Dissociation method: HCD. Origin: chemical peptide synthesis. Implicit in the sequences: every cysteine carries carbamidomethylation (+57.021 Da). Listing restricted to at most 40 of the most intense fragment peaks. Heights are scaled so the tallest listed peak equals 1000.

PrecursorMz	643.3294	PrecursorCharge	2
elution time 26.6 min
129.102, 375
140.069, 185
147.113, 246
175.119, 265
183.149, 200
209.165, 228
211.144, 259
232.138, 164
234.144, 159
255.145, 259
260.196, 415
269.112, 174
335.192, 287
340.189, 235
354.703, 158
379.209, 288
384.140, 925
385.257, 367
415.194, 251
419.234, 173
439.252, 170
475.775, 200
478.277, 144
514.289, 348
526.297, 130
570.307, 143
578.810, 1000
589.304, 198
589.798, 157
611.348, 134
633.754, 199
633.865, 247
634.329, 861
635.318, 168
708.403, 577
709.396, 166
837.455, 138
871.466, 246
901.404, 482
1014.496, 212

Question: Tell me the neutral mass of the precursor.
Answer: Multiplying (m/z − 1.00728) by 2 gives a neutral mass of 1284.644 Da.

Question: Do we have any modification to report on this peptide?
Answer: No, nothing to report.

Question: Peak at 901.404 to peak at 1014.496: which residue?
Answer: They sit 113.092 apart, and that matches leucine or isoleucine (L/I) (residue mass 113.084).

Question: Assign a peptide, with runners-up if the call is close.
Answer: EERYPPELPR
P(correct): 0.99
Alternative assignments: nothing close

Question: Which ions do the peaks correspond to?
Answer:
175.12 y1
183.15 internal LP-CO
211.14 internal LP
255.15 y2-NH3
340.19 internal PEL
354.70 y6++
385.26 y3
415.19 b3
514.29 y4
578.81 y9++
611.35 y5
634.33 prec-H2O++
708.40 y6
871.47 y7
901.40 b7
1014.50 b8